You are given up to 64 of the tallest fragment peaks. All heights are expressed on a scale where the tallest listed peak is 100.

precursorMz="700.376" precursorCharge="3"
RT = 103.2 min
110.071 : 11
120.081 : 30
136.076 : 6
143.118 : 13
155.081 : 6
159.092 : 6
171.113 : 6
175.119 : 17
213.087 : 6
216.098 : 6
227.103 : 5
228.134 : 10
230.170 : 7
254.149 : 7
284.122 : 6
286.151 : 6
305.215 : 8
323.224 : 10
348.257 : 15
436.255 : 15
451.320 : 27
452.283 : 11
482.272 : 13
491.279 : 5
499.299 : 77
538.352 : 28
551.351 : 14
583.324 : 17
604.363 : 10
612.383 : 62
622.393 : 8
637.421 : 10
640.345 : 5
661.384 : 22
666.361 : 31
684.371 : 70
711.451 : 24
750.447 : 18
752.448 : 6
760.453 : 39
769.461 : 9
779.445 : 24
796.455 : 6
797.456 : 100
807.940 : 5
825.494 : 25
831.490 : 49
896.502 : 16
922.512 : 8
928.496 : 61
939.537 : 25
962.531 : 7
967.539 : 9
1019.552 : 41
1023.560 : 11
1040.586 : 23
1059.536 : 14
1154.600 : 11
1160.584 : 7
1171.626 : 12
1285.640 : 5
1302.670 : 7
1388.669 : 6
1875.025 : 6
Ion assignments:
  120.081 immonium F
  175.119 y1
  216.098 internal TN
  228.134 internal VQ
  286.151 y2-NH3
  305.215 cleaved tag
  436.255 b1
  482.272 y4-NH3
  499.299 y4
  583.324 b2
  612.383 y5
  666.361 b3-H2O
  684.371 b3
  711.451 y6
  769.461 a4
  779.445 b4-H2O
  797.456 b4
  825.494 y7
  922.512 y8-NH3
  928.496 b5
  939.537 y8
  1023.560 y9-NH3
  1040.586 y9
  1059.536 b6
  1154.600 y10-NH3
  1160.584 b7
  1171.626 y10
  1285.640 y11-NH3
  1302.670 y11
  1388.669 b9
Possible peptides:
#1 (tmtpro)-MFTIMMTNNVLPVQR, 0.99
Bonds covered: 12 of 14 | Organism: Rattus norvegicus | Order taken from the database: P12-Q14

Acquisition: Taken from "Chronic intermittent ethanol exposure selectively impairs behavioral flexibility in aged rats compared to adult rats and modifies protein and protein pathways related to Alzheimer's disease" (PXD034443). In terms of species, the sample is from Rattus norvegicus. Conditions of this sample: material: hippocampus; time: young adult (8 weeks old at start); tmt mix: ethanol gavage and water gavage rats; fraction: 5. Protease: trypsin. For these measurements the instrument was Q Exactive HF.